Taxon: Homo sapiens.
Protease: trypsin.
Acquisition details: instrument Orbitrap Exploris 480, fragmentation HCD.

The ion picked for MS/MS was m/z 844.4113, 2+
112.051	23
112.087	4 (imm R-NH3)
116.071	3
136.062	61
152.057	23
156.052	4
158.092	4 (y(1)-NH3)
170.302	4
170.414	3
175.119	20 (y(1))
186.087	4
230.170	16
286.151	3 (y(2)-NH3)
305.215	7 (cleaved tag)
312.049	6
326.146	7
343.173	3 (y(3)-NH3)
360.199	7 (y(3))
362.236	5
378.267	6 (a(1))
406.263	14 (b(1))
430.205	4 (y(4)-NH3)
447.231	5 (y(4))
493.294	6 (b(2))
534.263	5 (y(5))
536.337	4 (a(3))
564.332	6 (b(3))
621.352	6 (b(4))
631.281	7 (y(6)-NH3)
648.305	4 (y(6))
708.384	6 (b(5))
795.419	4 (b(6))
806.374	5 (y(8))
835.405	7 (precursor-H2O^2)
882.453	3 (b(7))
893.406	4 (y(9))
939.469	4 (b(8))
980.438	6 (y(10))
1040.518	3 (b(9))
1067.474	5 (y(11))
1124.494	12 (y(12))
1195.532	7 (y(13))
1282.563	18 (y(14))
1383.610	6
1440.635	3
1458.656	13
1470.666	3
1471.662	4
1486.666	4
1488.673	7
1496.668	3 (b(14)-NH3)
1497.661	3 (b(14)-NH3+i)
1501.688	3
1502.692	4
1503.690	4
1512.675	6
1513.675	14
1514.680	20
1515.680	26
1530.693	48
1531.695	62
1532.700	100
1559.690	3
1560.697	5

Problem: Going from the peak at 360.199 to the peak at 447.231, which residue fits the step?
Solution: gap=87.032; residue=serine (S); residue mass=87.032

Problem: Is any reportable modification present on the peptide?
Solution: Yes, record a TMTpro tag on the N-terminus.

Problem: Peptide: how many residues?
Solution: The peptide has 15 residues.

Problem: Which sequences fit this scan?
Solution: (+304.21)-TSAGSSSGTNSSGQR
Assignment confidence: 0.99

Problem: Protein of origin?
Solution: AF4/FMR2 family member 4 (AFF4, Q9UHB7), residues 136 to 150.

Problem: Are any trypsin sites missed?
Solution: No.